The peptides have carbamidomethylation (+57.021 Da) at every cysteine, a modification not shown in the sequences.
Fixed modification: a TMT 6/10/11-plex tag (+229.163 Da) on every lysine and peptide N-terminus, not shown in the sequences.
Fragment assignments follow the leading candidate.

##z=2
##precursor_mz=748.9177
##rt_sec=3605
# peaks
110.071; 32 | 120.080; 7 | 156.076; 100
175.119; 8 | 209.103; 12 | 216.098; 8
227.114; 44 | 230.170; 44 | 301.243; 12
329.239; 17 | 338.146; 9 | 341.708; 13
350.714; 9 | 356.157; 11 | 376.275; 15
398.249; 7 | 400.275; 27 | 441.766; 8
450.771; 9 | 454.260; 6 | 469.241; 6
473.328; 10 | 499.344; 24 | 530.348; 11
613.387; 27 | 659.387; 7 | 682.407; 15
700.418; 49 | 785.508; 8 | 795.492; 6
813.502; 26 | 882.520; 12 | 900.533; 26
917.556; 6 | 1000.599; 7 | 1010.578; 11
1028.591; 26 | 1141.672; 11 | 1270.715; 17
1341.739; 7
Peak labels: 110.071 = Imm-H; 156.076 = y1; 209.103 = y2-H2O; 216.098 = SQ internal; 227.114 = y2; 230.170 = tag ion; 301.243 = a1; 329.239 = b1; 338.146 = y3-H2O; 356.157 = y3; 400.275 = b2; 469.241 = y4; 499.344 = b3; 613.387 = b4; 682.407 = b5-H2O; 700.418 = b5; 785.508 = a6; 795.492 = b6-H2O; 813.502 = b6; 882.520 = b7-H2O; 900.533 = b7; 1000.599 = a8; 1010.578 = b8-H2O; 1028.591 = b8; 1141.672 = b9; 1270.715 = b10
Proposed sequence: VAVNSLSQLEAH
Probability correct: 0.99
Modified residues: only the fixed ones
Elemental formula: C62[13C]4H110N17[15N]O21
Cleavages seen: 11 of 11
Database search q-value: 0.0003
Measured neutral mass: 1495.821 Da

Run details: The study covers Homo sapiens and Mus musculus. The sample: method: TMT isobaric labelling, high pH reversed-phase fractionation, nanoLC-MS/MS DDA; fraction: fraction 11. Protease: trypsin. Note that fragmentation was by HCD.